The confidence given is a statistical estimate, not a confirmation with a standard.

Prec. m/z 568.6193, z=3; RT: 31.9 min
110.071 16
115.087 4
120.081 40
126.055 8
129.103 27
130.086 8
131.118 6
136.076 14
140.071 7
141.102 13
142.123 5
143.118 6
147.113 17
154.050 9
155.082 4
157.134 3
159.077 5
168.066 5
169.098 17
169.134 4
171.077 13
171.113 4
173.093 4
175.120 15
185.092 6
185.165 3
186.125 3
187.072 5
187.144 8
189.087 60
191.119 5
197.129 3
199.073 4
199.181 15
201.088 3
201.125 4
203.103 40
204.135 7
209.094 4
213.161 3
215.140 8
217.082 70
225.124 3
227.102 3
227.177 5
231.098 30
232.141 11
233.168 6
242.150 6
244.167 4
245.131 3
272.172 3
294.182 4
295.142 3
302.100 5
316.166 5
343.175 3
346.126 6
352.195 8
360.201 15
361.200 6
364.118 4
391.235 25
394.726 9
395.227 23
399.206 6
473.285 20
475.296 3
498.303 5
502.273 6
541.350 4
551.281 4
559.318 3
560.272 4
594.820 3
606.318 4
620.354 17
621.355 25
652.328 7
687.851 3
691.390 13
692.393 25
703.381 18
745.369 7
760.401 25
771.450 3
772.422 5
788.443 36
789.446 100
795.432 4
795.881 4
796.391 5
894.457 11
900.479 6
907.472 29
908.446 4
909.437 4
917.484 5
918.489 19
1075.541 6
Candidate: LTDADLEELRQSEGK 0.90
Mods: none
Monoisotopic mass: 1702.8374 Da
Precursor error: -0.8 ppm
Explained intensity: 10%
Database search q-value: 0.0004
Explained peaks:
147.113	y1
204.135	y2
1075.541	y9
594.820	y10++
652.328	y11++
687.851	y12++
745.369	y13++
795.881	y14++
215.140	b2
129.103	y1-H2O
130.086	y1-NH3
186.125	y2-H2O
197.129	b2-H2O
187.144	a2
Probable co-eluting peptide: SEEPAFLQGR, charge 2, m/z 567.28; its peaks: y1 175.120, b2 217.082, y2 232.141, b3 346.126, y3 360.201, y4 473.285, y5 620.354, y6 691.390, y7 788.443, y8 917.484

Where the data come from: The proteins had been digested by trypsin. Precursor fragmentation: HCD.